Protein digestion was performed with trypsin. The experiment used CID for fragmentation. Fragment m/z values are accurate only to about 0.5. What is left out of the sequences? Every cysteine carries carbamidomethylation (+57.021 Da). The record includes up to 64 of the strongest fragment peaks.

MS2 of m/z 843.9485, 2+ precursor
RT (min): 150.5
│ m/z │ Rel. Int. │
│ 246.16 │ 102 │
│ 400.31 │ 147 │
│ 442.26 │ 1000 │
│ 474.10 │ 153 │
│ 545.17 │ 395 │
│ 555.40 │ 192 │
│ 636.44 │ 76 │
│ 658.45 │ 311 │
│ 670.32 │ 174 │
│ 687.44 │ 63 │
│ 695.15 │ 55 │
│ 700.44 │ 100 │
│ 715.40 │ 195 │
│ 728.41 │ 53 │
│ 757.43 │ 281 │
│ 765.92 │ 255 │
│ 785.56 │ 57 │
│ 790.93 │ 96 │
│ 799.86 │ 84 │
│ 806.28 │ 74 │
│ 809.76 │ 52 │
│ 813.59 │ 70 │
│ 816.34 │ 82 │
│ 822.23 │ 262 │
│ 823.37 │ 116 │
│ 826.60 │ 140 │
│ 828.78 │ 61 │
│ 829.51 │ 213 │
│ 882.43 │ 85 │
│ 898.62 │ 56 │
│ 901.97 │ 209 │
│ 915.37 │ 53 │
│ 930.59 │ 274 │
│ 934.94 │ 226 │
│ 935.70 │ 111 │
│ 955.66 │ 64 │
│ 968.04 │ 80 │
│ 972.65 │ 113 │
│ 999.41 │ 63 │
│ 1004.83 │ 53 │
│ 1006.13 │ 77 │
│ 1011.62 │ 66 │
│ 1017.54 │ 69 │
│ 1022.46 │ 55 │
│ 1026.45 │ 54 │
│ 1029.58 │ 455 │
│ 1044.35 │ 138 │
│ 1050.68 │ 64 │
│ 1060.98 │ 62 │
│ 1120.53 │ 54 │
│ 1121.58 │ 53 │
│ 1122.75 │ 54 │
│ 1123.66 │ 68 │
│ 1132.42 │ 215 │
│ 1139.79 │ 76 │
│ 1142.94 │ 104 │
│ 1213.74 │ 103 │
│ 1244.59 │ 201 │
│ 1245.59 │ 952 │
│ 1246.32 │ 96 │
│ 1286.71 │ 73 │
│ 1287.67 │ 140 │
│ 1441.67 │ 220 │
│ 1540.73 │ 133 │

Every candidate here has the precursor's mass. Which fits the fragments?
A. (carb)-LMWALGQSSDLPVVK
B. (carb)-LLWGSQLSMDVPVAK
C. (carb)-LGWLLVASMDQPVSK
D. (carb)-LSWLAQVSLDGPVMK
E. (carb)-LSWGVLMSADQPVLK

A: (carb)-LMWALGQSSDLPVVK. Totals of matched b and y ions: 21 for A, 3 for B, 4 for C, 4 for D and 2 for E.

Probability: 90%
Annotation:
y2: 246.16
y4: 442.26
y5: 555.40
y6: 670.32
y7: 757.43
y9: 972.65
y10: 1029.58
y12: 1213.74
y13 2+: 700.44
y14 2+: 765.92
b3: 474.10
b4: 545.17
b5: 658.45
b6: 715.40
b8: 930.59
b9: 1017.54
b10: 1132.42
b11: 1245.59
b13: 1441.67
b14: 1540.73
y9-NH3: 955.66
y10-H2O: 1011.62
b9-H2O: 999.41
a6: 687.44